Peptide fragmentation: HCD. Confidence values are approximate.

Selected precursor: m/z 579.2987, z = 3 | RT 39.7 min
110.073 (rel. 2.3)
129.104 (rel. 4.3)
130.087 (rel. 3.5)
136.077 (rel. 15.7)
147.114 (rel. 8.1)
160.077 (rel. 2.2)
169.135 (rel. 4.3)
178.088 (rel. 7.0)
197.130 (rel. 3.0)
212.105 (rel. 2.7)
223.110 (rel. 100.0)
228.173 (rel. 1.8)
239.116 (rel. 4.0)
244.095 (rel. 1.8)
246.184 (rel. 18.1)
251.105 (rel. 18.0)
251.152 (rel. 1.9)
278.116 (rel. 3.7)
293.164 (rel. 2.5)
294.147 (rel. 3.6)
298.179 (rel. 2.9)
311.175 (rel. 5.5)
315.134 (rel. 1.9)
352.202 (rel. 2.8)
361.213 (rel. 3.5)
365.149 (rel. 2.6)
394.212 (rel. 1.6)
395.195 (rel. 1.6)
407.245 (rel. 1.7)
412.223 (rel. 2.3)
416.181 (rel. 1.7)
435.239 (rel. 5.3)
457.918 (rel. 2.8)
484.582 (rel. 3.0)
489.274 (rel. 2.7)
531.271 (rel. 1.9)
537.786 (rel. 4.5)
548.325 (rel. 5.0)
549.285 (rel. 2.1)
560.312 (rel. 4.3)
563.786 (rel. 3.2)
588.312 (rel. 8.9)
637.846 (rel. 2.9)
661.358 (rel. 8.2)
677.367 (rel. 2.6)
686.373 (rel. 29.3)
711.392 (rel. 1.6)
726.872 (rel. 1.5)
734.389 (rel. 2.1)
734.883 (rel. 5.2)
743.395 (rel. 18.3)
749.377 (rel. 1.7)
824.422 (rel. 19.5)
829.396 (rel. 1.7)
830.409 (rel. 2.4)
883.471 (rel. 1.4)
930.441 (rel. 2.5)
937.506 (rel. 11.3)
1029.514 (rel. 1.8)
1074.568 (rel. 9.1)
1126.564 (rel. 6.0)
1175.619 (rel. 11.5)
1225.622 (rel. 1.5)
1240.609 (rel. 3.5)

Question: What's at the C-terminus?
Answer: That is lysine (K).

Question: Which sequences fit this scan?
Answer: SYNPVTHIYTAQDVK
Match confidence: almost certain

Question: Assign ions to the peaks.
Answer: 110.07: immonium H | 129.10: y1-H2O | 130.09: y1-NH3 | 136.08: immonium Y | 147.11: y1 | 169.14: int(PV-CO) | 197.13: int(PV) | 212.11: int(NP) | 223.11: a2 | 228.17: y2-H2O | 239.12: int(TH) | 244.10: int(QD) | 246.18: y2 | 251.11: b2 | 251.15: int(HI) | 278.12: int(YN) | 298.18: int(PVT) | 311.18: int(NPV) | 315.13: int(AQD) | 352.20: int(THI) | 361.21: y3 | 365.15: b3 | 412.22: int(NPVT) | 416.18: int(TAQD) | 435.24: int(PVTH) | 457.92: y12+++ | 489.27: y4 | 537.79: y9++ | 548.33: int(PVTHI) | 560.31: y5 | 588.31: y10++ | 637.85: y11++ | 661.36: y6 | 677.37: y12-H2O++ | 686.37: y12++ | 711.39: int(PVTHIY) | 734.39: y13-H2O++ | 734.88: y13-NH3++ | 743.40: y13++ | 824.42: y7 | 937.51: y8 | 1074.57: y9 | 1175.62: y10